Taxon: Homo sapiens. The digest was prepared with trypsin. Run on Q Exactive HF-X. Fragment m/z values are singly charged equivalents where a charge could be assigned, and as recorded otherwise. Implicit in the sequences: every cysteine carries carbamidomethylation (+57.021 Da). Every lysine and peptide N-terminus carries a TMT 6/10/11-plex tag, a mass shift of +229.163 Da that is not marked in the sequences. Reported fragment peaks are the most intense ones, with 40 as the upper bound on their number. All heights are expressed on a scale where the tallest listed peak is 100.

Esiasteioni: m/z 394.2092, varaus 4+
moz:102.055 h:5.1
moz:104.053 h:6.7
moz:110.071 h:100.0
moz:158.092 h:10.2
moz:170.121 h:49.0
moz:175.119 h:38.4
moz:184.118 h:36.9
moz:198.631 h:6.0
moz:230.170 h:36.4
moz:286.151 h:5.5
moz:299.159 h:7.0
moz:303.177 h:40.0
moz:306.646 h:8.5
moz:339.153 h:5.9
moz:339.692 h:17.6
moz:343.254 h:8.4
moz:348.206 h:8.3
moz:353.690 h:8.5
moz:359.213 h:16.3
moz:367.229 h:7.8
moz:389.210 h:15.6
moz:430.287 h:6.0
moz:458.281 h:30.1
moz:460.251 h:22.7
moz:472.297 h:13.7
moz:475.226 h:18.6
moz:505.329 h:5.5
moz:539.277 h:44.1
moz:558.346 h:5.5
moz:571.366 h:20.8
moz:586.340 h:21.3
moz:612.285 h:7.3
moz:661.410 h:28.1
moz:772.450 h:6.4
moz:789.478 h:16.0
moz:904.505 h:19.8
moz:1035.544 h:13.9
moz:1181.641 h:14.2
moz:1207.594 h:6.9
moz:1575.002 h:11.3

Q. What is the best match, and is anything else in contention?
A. HGDMDQKER
Certainty: 99%

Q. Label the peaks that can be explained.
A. 102.055 is imm(E) | 104.053 is imm(M) | 110.071 is imm(H) | 158.092 is y1-NH3 | 175.119 is y1 | 184.118 is b1 2+ | 230.170 is cleaved tag | 286.151 is y2-H2O | 367.229 is b1 | 539.277 is b3 | 772.450 is y4-NH3 | 789.478 is y4 | 904.505 is y5 | 1035.544 is y6 | 1207.594 is y8